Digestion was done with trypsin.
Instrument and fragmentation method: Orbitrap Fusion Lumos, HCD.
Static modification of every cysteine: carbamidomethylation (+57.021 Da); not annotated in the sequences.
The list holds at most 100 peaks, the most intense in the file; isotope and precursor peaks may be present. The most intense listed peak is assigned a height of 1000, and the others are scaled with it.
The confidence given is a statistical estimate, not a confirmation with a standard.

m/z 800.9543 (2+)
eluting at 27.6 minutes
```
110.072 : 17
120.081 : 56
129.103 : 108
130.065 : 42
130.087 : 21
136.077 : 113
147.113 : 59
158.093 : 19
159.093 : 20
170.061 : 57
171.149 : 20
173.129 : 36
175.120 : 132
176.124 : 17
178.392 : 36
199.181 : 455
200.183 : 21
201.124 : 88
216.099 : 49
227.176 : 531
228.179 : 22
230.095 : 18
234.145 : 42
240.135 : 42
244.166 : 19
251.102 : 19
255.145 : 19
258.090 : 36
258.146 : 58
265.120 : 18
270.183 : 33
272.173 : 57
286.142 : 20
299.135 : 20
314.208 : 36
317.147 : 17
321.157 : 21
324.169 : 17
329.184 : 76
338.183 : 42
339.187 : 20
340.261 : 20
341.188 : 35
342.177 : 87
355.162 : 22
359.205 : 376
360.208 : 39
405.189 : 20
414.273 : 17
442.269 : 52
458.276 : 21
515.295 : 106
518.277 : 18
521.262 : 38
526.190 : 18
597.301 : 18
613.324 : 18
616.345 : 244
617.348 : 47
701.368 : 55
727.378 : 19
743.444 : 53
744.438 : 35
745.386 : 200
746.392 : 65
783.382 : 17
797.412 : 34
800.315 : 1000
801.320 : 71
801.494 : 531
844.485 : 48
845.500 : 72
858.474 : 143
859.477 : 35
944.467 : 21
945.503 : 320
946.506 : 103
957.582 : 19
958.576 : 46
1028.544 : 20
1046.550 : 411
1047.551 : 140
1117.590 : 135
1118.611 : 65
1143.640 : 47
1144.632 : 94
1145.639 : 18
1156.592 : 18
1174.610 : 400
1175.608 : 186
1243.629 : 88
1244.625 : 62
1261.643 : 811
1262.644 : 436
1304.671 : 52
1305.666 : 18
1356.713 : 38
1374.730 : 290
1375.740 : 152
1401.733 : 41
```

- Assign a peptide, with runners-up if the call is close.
  LLISGATSLETGVPSR
Confidence: very strong
Other contenders: none in contention

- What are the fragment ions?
  y1-NH3+ at 158.093 | int(IS-CO) at 173.129 | y1+ at 175.120 | y1+ M+1 at 176.124 | a2+ at 199.181 | a2+ M+1 at 200.183 | int(IS) at 201.124 | int(SGA) at 216.099 | b2+ at 227.176 | b2+ M+1 at 228.179 | int(ISG-H2O) at 240.135 | int(ISG) at 258.146 | int(LIS) at 314.208 | int(SGAT) at 317.147 | int(ISGA) at 329.184 | b3+ at 340.261 | y3-NH3+ at 342.177 | y3+ at 359.205 | y3+ M+1 at 360.208 | y4+ at 458.276 | y5+ at 515.295 | y6+ at 616.345 | y6+ M+1 at 617.348 | y7-H2O+ at 727.378 | y7+ at 745.386 | y7+ M+1 at 746.392 | y8+ at 858.474 | y8+ M+1 at 859.477 | y9+ at 945.503 | y9+ M+1 at 946.506 | y10-H2O+ at 1028.544 | y10+ at 1046.550 | y10+ M+1 at 1047.551 | y11+ at 1117.590 | b12+ at 1143.640 | y12-H2O+ at 1156.592 | y12+ at 1174.610 | y12+ M+1 at 1175.608 | y13-H2O+ at 1243.629 | y13-H2O+ M+1 at 1244.625 | y13+ at 1261.643 | y13+ M+1 at 1262.644 | y14-H2O+ at 1356.713 | y14+ at 1374.730 | y14+ M+1 at 1375.740